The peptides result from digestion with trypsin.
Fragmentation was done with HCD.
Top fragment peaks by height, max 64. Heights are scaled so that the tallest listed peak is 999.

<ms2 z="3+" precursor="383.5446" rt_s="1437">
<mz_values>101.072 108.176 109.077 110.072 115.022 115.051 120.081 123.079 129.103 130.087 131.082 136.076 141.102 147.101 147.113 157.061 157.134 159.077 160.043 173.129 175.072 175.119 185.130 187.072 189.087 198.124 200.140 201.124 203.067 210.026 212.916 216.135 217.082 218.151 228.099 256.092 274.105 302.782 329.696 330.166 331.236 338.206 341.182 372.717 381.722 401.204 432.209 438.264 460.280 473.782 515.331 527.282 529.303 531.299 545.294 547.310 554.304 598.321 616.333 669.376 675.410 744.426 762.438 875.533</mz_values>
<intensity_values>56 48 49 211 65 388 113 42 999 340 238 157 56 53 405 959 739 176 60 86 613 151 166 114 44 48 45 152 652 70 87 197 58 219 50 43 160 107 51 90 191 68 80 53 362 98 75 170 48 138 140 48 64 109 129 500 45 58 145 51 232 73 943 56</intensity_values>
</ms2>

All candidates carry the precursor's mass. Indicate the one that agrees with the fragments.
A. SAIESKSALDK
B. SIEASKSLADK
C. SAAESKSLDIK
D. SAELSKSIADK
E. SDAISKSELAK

SDAISKSELAK, labeled E. Counting the matched b and y ions gives 5 for A, 6 for B, 3 for C, 5 for D and 15 for E.

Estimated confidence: high, 99%
Annotation: 147.113 -> y1, 218.151 -> y2, 331.236 -> y3, 460.280 -> y4, 547.310 -> y5, 675.410 -> y6, 338.206 -> y6++, 762.438 -> y7, 381.722 -> y7++, 875.533 -> y8, 438.264 -> y8++, 473.782 -> y9++, 531.299 -> y10++, 203.067 -> b2, 274.105 -> b3, 129.103 -> y1-H2O, 130.087 -> y1-NH3, 200.140 -> y2-H2O, 201.124 -> y2-NH3, 529.303 -> y5-H2O, 329.696 -> y6-NH3++, 744.426 -> y7-H2O, 372.717 -> y7-H2O++, 256.092 -> b3-H2O, 175.072 -> a2, 157.134 -> internal AI-CO, 159.077 -> internal DA-CO, 185.130 -> internal AI, 187.072 -> internal DA, 189.087 -> internal SE-CO, 198.124 -> internal SK-H2O, 216.135 -> internal SK, 217.082 -> internal SE, 330.166 -> internal SEL, 401.204 -> internal SELA, 432.209 -> internal SKSE